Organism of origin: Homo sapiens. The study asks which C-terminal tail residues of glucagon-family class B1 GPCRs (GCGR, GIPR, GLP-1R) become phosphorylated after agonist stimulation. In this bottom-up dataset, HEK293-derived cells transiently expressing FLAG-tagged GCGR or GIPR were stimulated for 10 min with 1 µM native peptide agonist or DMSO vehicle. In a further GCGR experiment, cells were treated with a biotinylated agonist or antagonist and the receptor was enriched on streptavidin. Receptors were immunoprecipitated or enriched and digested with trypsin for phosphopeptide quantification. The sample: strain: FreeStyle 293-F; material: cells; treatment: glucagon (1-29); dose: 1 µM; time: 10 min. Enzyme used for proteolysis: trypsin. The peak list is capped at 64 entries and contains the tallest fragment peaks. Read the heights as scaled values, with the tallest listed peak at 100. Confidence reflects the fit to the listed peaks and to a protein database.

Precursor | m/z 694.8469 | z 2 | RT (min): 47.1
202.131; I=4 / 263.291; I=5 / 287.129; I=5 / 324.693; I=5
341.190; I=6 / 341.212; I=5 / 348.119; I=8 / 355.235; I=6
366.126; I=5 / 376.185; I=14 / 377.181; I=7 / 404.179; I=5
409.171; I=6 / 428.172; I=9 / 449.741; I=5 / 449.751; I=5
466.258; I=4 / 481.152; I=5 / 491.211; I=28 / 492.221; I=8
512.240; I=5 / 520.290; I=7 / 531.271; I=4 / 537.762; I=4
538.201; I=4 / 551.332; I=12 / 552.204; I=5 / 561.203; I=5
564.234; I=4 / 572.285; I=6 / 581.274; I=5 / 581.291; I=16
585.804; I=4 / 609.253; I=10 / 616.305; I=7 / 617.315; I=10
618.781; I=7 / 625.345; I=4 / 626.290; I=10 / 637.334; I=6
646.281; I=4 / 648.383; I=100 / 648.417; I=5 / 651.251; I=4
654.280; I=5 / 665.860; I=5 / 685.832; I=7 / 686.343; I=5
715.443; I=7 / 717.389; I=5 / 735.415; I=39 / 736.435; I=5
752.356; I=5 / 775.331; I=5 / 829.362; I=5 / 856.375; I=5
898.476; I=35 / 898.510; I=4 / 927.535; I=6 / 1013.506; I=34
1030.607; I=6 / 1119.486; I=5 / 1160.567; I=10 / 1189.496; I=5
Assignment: DLFDYSPPLH(cam)K (75%)
Fragment ions:
| m/z | ion |
|---|---|
| 324.693 | y5(2+) |
| 341.190 | y2 |
| 348.119 | DYS-H2O internal |
| 366.126 | DYS internal |
| 376.185 | b3 |
| 449.741 | y7(2+) |
| 491.211 | b4 |
| 551.332 | y4 |
| 572.285 | y9-NH3(2+) |
| 637.334 | y10(2+) |
| 648.383 | y5 |
| 654.280 | b5 |
| 685.832 | prec-H2O(2+) |
| 686.343 | prec-NH3(2+) |
| 735.415 | y6 |
| 898.476 | y7 |
| 1013.506 | y8 |
| 1160.567 | y9 |